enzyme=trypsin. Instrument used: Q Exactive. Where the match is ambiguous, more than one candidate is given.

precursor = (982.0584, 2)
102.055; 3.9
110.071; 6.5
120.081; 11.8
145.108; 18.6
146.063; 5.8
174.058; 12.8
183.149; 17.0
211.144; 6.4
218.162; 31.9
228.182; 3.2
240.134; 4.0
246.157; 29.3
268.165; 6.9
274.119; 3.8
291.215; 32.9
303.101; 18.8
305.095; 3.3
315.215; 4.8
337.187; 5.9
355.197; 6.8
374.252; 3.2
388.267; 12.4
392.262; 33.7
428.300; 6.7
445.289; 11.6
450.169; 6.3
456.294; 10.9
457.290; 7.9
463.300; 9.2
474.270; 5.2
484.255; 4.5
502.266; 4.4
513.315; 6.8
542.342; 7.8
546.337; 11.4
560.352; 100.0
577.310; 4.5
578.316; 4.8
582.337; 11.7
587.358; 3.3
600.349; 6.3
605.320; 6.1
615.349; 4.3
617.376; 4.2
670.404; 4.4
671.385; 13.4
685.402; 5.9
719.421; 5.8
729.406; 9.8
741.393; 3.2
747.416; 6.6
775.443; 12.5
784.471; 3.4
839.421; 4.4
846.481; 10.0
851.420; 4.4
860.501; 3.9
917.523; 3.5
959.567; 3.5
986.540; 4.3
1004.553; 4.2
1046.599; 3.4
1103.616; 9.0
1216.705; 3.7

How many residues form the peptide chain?
Length: 17 residues.

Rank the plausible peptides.
(itraq4)-TPIGSFLGSLASQPATK(itraq4) (prob. 99%)

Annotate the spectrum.
291.215	y1
392.262	y2
463.300	y3
560.352	y4
775.443	y6
846.481	y7
959.567	y8
1046.599	y9
1103.616	y10
1216.705	y11
246.157	b1
456.294	b3
513.315	b4
600.349	b5
747.416	b6
860.501	b7
917.523	b8
1004.553	b9
374.252	y2-18
445.289	y3-18
542.342	y4-18
670.404	y5-18
671.385	y5-17
582.337	b5-18
729.406	b6-18
986.540	b9-18
218.162	a1
315.215	a2
428.300	a3
719.421	a6
183.149	int PI-28
211.144	int PI
268.165	int PIG
355.197	int PIGS
502.266	int PIGSF
615.349	int PIGSFL
120.081	F immonium
145.108	whole tag

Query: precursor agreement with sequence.
Using the theoretical m/z of 982.0588, one obtains an error of -0.4 ppm.